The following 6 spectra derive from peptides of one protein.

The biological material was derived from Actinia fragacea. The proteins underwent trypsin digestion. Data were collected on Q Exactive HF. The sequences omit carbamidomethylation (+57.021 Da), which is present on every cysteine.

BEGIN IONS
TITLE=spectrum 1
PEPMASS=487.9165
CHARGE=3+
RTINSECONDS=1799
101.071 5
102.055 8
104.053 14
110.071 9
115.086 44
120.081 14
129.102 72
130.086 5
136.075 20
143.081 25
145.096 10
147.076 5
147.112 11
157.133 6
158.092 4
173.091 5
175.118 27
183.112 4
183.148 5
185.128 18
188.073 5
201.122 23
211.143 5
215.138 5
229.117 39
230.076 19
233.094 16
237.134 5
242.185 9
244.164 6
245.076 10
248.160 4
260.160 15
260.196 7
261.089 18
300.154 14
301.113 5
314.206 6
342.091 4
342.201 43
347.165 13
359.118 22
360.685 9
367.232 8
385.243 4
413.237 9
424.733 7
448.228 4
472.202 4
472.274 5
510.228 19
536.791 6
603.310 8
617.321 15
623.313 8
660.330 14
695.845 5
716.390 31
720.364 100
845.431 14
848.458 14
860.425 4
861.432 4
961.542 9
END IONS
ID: AANDELKPLYGDR [99%]
Labelled peaks:
175.118,y1
347.165,y3
510.228,y4
623.313,y5
720.364,y6
360.685,y6^2+
848.458,y7
424.733,y7^2+
961.542,y8
603.310,y10^2+
660.330,y11^2+
695.845,y12^2+
143.081,b2
158.092,y1-NH3
472.274,y8-H2O^2+
536.791,y9-H2O^2+
115.086,a2
301.113,internal-AND
359.118,internal-NDE
472.202,internal-NDEL
102.055,immonium E
136.075,immonium Y

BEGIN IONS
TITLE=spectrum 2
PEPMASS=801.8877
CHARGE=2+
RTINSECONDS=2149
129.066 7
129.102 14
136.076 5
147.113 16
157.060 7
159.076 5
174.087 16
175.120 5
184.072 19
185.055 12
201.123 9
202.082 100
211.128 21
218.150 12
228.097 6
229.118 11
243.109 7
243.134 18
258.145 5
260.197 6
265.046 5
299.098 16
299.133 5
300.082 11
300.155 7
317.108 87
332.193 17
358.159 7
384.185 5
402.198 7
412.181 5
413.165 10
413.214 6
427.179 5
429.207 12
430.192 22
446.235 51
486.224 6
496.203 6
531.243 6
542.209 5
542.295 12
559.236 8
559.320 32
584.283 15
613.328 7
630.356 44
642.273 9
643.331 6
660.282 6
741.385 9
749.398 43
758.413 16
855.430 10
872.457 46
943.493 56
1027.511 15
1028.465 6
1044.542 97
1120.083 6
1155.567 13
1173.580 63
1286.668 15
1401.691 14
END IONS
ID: NSDLETANQALNNAK [99%]
Labelled peaks:
147.113,y1
218.150,y2
332.193,y3
446.235,y4
559.320,y5
630.356,y6
758.413,y7
872.457,y8
943.493,y9
1044.542,y10
1173.580,y11
1286.668,y12
1401.691,y13
202.082,b2
317.108,b3
430.192,b4
559.236,b5
660.282,b6
129.102,y1-H2O
201.123,y2-NH3
429.207,y4-NH3
542.295,y5-NH3
613.328,y6-NH3
741.385,y7-NH3
855.430,y8-NH3
1027.511,y10-NH3
1155.567,y11-H2O
184.072,b2-H2O
185.055,b2-NH3
299.098,b3-H2O
300.082,b3-NH3
412.181,b4-H2O
413.165,b4-NH3
542.209,b5-NH3
642.273,b6-H2O
174.087,a2
402.198,a4
531.243,a5
229.118,internal-DL
243.109,internal-NQ
243.134,internal-LE
358.159,internal-DLE
413.214,internal-ALNN

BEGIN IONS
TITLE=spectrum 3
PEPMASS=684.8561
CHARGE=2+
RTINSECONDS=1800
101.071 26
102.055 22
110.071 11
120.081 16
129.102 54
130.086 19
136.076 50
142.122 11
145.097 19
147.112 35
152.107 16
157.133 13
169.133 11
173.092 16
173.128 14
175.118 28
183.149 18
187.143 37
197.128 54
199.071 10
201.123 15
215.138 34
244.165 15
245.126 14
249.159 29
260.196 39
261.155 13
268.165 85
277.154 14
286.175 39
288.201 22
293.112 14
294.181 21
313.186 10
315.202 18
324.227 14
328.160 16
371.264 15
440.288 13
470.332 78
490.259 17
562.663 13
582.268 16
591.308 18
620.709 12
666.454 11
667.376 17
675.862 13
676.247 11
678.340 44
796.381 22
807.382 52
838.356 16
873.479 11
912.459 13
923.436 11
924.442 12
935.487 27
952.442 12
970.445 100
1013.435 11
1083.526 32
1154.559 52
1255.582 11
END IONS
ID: LTALYESTTQNK [99%]
Labelled peaks:
147.112,y1
261.155,y2
490.259,y4
591.308,y5
678.340,y6
807.382,y7
970.445,y8
1083.526,y9
1154.559,y10
215.138,b2
286.175,b3
129.102,y1-H2O
130.086,y1-NH3
952.442,y8-H2O
197.128,b2-H2O
268.165,b3-H2O
187.143,a2
145.097,internal-TA-CO
173.092,internal-TA
249.159,internal-LY-CO
277.154,internal-LY
293.112,internal-YE
101.071,immonium Q
102.055,immonium E
136.076,immonium Y

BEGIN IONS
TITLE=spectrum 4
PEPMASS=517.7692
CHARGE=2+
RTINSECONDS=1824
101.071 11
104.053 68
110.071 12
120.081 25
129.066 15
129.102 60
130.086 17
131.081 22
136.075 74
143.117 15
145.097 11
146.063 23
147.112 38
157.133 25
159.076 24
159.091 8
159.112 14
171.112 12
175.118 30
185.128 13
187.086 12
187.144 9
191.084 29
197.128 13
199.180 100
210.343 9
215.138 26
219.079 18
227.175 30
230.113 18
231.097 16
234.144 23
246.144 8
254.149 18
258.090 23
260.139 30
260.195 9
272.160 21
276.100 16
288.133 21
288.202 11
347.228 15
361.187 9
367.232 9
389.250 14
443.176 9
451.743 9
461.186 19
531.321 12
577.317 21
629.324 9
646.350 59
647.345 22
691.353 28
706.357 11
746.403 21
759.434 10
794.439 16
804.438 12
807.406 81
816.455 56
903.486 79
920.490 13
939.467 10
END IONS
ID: MSGLQETIR [99%]
Labelled peaks:
175.118,y1
288.202,y2
389.250,y3
646.350,y5
759.434,y6
816.455,y7
903.486,y8
219.079,b2
276.100,b3
629.324,y5-NH3
258.090,b3-H2O
191.084,a2
101.071,immonium Q
104.053,immonium M
Probable second peptide in the scan: LLTETEISK (2+, m/z 517.29): y1 147.112, b2 227.175, y2 234.144, y3 347.228, y5 577.317, y6 706.357, y7 807.406, y8 920.490

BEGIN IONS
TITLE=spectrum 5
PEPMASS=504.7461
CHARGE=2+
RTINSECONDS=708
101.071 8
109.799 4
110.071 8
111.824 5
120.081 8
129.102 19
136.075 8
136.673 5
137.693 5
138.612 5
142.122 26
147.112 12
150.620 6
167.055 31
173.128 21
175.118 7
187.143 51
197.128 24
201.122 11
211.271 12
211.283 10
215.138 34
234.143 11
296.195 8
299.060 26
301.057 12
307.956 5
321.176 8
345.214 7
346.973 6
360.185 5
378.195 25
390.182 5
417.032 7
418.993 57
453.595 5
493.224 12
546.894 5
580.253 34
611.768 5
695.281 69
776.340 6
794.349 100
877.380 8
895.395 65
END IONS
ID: ITVDSDGSSK [99%]
Labelled peaks:
147.112,y1
234.143,y2
321.176,y3
378.195,y4
493.224,y5
580.253,y6
695.281,y7
794.349,y8
895.395,y9
215.138,b2
129.102,y1-H2O
360.185,y4-H2O
776.340,y8-H2O
877.380,y9-H2O
197.128,b2-H2O
296.195,b3-H2O
187.143,a2
173.128,internal-TV-CO
201.122,internal-TV

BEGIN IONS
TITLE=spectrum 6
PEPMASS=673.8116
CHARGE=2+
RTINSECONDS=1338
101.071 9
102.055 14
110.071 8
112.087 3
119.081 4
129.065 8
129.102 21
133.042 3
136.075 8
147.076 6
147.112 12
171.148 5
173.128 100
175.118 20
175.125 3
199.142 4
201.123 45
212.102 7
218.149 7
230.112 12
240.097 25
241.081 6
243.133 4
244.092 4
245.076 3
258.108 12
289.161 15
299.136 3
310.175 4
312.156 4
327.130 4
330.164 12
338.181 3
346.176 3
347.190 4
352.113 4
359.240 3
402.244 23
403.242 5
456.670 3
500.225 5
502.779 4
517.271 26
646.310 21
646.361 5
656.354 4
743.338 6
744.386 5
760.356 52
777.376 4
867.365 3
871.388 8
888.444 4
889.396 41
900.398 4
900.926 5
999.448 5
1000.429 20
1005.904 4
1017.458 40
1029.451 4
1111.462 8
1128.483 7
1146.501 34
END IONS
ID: SLEQENEDLNR [99%]
Labelled peaks:
175.118,y1
289.161,y2
402.244,y3
517.271,y4
646.310,y5
760.356,y6
889.396,y7
1017.458,y8
1146.501,y9
201.123,b2
330.164,b3
871.388,y7-H2O
999.448,y8-H2O
1000.429,y8-NH3
500.225,y8-H2O^2+
1128.483,y9-H2O
312.156,b3-H2O
173.128,a2
230.112,internal-EQ-CO
240.097,internal-EQ-H2O
243.133,internal-LE
244.092,internal-EN
245.076,internal-ED
258.108,internal-EQ
101.071,immonium Q
102.055,immonium E
112.087,immonium R-NH3

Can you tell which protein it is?
Major antigen-like (LOC116302482, A0A6P8ILJ0, Actinia tenebrosa).